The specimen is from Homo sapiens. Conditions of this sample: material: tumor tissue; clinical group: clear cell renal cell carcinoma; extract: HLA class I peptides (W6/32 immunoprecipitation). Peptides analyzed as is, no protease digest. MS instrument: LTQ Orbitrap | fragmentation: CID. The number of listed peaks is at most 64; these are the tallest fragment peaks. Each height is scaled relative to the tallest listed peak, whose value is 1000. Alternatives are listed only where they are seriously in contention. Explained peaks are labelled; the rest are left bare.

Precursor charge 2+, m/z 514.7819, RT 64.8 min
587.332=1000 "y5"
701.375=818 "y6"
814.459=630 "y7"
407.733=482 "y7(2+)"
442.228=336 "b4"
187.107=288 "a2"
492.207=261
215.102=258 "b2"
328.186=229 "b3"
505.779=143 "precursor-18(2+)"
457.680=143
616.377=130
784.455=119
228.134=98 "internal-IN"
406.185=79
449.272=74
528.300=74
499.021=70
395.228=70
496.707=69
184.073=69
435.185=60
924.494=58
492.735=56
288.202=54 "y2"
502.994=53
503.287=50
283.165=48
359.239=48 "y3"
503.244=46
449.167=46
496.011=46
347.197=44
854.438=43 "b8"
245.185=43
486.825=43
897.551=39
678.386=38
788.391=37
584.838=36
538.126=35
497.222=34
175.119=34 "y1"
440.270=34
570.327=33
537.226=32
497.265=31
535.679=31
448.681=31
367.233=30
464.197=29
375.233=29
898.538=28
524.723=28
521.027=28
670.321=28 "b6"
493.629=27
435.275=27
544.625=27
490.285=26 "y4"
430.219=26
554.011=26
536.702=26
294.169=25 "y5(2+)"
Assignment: DVINPMALR
Match probability: 0.99
Runners-up: n/a
Molecular formula: C44H77N13O13S
Monoisotopic mass: 1027.5485 Da
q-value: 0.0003
Protein: U4/U6.U5 tri-snRNP-associated protein 1 (SART1, O43290)
Protein positions: 154-162
Order not fixed by the main ion series: D1-V2